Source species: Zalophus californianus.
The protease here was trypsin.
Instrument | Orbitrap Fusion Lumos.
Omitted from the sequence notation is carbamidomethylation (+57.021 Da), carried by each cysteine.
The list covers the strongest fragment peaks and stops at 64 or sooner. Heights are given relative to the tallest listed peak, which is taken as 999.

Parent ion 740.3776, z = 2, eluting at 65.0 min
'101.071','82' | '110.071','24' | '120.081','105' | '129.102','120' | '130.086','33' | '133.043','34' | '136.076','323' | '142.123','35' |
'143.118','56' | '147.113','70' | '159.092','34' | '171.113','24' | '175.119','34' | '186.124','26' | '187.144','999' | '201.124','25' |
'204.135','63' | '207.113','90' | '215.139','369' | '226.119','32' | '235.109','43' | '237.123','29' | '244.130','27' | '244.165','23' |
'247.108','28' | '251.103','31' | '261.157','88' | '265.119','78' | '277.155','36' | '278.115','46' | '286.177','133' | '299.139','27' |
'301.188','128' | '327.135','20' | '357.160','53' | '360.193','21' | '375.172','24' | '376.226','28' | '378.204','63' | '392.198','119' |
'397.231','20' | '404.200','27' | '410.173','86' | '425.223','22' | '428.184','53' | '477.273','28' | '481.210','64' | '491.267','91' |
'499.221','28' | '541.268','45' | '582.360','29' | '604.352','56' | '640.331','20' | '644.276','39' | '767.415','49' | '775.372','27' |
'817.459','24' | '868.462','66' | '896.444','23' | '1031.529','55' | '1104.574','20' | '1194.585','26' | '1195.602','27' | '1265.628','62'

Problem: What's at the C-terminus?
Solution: K, that is, lysine.

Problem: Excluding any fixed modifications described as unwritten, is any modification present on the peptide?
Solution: No, none.

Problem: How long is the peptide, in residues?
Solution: It has 12 residues.

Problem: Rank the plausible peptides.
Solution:
1. TIAYYTYLVMNK (prob. 99%)

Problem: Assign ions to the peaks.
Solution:
129.10,y1-H2O
130.09,y1-NH3
136.08,imm Y
147.11,y1
187.14,a2
207.11,internal AY-CO
215.14,b2
235.11,internal AY
237.12,internal YT-CO
244.13,y2-NH3
247.11,internal YT-H2O
261.16,y2
265.12,internal YT
277.16,internal YL
286.18,b3
299.14,internal YY-CO
327.14,internal YY
360.19,internal TYL-H2O
375.17,y3-NH3
376.23,internal YLV
378.20,internal TYL
392.20,y3
410.17,internal YYT-H2O
428.18,internal YYT
477.27,internal TYLV
491.27,y4
499.22,internal AYYT
541.27,internal YTYL
604.35,y5
767.42,y6
868.46,y7
1031.53,y8
1194.59,y9
1265.63,y10